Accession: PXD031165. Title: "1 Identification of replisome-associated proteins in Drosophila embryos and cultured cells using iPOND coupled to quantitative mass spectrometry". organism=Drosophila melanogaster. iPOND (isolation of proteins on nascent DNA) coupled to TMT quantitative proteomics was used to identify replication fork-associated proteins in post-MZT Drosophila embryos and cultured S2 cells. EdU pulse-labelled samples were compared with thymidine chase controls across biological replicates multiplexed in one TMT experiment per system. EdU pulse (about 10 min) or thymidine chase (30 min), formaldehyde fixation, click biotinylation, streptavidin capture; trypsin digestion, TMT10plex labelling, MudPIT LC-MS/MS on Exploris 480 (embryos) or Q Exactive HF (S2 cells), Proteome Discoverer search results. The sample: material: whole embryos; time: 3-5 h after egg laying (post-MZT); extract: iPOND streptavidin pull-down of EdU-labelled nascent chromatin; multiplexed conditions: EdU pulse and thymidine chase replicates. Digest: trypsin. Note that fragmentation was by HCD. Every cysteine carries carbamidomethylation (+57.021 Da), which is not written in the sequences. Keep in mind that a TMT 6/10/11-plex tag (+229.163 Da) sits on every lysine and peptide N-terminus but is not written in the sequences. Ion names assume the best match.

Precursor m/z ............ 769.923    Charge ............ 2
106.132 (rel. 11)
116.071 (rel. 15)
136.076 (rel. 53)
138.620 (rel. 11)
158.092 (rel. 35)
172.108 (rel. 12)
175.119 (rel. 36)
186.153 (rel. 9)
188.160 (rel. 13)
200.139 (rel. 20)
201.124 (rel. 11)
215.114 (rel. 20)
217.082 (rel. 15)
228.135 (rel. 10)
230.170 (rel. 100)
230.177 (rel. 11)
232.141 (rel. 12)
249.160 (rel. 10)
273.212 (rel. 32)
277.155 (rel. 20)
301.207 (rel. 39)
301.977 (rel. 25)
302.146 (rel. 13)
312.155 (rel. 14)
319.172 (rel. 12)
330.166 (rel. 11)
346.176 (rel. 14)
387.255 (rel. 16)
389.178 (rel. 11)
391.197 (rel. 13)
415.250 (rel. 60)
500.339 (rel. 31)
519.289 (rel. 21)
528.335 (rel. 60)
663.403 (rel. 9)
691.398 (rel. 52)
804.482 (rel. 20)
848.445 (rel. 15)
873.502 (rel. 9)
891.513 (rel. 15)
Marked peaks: 175.119: y1, 232.141: y2, 319.172: y3, 519.289: y5, 848.445: y8, 301.207: b1, 415.250: b2, 528.335: b3, 691.398: b4, 804.482: b5, 891.513: b6, 158.092: y1-17, 215.114: y2-17, 302.146: y3-17, 389.178: y4-17, 873.502: b6-18, 273.212: a1, 387.255: a2, 500.339: a3, 663.403: a4, 200.139: internal-NL-28, 201.124: internal-LS, 217.082: internal-SE, 228.135: internal-NL, 249.160: internal-LY-28, 277.155: internal-LY, 312.155: internal-LSE-18, 330.166: internal-LSE, 391.197: internal-NLY, 136.076: Imm-Y, 230.170: whole tag
Proposed sequence: ANLYLSELSSGR (confidence 99%)
Molecular formula: C64[13C]4H112N17[15N]O22 | Monoisotopic mass: 1537.8303 Da | Matched intensity: 87% | Bond coverage: 10 of 11 | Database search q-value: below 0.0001 | Precursor neutral mass: 1537.831 Da | Order taken from the database: L8-S9